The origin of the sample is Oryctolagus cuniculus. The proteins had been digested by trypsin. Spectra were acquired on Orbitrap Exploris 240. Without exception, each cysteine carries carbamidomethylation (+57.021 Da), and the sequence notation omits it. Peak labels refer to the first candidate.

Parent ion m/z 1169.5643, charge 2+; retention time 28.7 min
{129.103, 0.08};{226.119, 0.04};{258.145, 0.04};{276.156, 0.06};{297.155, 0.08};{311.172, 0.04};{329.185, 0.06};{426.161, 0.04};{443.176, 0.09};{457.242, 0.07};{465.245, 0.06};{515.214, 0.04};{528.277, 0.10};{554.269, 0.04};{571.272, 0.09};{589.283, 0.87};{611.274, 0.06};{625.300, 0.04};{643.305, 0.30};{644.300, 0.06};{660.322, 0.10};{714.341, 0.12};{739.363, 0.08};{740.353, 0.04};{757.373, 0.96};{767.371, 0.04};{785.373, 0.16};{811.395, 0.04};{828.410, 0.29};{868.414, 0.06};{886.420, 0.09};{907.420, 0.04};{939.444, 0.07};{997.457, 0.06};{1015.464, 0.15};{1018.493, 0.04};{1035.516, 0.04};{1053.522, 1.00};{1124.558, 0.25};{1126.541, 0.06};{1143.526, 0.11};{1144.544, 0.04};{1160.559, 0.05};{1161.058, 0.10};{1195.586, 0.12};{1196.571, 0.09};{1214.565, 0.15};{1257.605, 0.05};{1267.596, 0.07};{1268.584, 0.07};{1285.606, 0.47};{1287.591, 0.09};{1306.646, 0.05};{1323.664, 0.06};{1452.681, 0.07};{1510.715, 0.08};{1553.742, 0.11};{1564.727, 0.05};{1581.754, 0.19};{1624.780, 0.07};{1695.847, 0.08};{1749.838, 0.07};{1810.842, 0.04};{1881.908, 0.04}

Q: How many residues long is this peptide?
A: The peptide has 24 residues.

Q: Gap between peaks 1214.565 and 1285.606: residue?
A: The difference is 71.041, which corresponds to alanine (A), residue mass 71.037.

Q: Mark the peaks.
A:
m/z 276.16: y(2)
m/z 589.28: y(5)
m/z 660.32: y(6)
m/z 757.37: y(7)
m/z 828.41: y(8)
m/z 1053.52: y(10)
m/z 1124.56: y(11)
m/z 1195.59: y(12)
m/z 1323.66: y(13)
m/z 1452.68: y(14)
m/z 1553.74: y(15)
m/z 1624.78: y(16)
m/z 1810.84: y(18)
m/z 329.19: b(3)
m/z 457.24: b(5)
m/z 528.28: b(6)
m/z 643.31: b(7)
m/z 714.34: b(8)
m/z 785.37: b(9)
m/z 886.42: b(10)
m/z 1015.46: b(11)
m/z 1143.53: b(12)
m/z 1214.57: b(13)
m/z 1285.61: b(14)
m/z 1510.72: b(16)
m/z 1581.75: b(17)
m/z 1749.84: b(19)
m/z 129.10: y(1)-H2O
m/z 258.15: y(2)-H2O
m/z 571.27: y(5)-H2O
m/z 739.36: y(7)-H2O
m/z 740.35: y(7)-NH3
m/z 811.40: y(8)-NH3
m/z 939.44: y(9)-NH3
m/z 1035.52: y(10)-H2O
m/z 311.17: b(3)-H2O
m/z 625.30: b(7)-H2O
m/z 767.37: b(9)-H2O
m/z 868.41: b(10)-H2O
m/z 997.46: b(11)-H2O
m/z 1267.60: b(14)-H2O
m/z 1268.58: b(14)-NH3
m/z 1564.73: b(17)-NH3
m/z 1257.61: a(14)
m/z 1160.56: p-H2O^2+
m/z 1161.06: p-NH3^2+
m/z 226.12: internal PQ
m/z 297.16: internal APQ
m/z 443.18: internal PSEE
m/z 465.25: internal PQAPA

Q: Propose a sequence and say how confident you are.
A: KAEGAADAATEQAAPQAPAPSEEK - 99%

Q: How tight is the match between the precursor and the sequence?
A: The mass error is +2.4 ppm, as the calculated m/z is 1169.5615.